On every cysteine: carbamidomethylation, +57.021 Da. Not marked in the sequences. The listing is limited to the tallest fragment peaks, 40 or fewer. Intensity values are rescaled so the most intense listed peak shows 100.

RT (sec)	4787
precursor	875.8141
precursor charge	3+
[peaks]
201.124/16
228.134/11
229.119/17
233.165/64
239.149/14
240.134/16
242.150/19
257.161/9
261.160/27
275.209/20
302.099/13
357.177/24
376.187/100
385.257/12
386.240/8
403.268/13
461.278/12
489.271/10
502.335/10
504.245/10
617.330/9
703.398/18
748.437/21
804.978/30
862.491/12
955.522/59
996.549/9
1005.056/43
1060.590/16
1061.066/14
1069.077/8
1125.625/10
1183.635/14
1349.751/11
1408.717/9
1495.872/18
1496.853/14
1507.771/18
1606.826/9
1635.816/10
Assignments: 275.209 = y2 +KK; 403.268 = y3 +Q; 502.335 = y4 +V; 1495.872 = y13; 748.437 = y13++; 804.978 = y14++ +L; 862.491 = y15++ +D; 955.522 = y17++ +GE; 1005.056 = y18++ +V; 1069.077 = y19++ +Q; 1125.625 = y20++ +L; 261.160 = b2 +FL; 376.187 = b3 +D; 489.271 = b4 +L; 617.330 = b5 +Q; 385.257 = y3-H2O; 386.240 = y3-NH3; 996.549 = y18-NH3++; 1408.717 = b13-H2O; 233.165 = a2; 461.278 = a4; 201.124 = int. LD-CO; 228.134 = int. QV; 229.119 = int. LD; 242.150 = int. LQ; 257.161 = int. QK; 302.099 = int. GED; 357.177 = int. DLQ
Candidate sequences:
- FLDLQVGEDLPQAIRDELAVQKK - very strong
Chemical formula: C117H193N31O37 | Precursor mass error: +1.2 ppm | Explained intensity: 79% | Bonds covered: 11 of 22 | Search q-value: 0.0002 | Protein: phosphoenolpyruvate carboxykinase (GTP) (DPMN_174514, A0A9D4E6I1) | Order not shown by the fragments: F1-L2, G7-E8, P11-A19

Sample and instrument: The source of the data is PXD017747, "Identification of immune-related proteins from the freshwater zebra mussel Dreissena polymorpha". Sample origin: Dreissena polymorpha. Digestion was done with trypsin. Run on Q Exactive HF.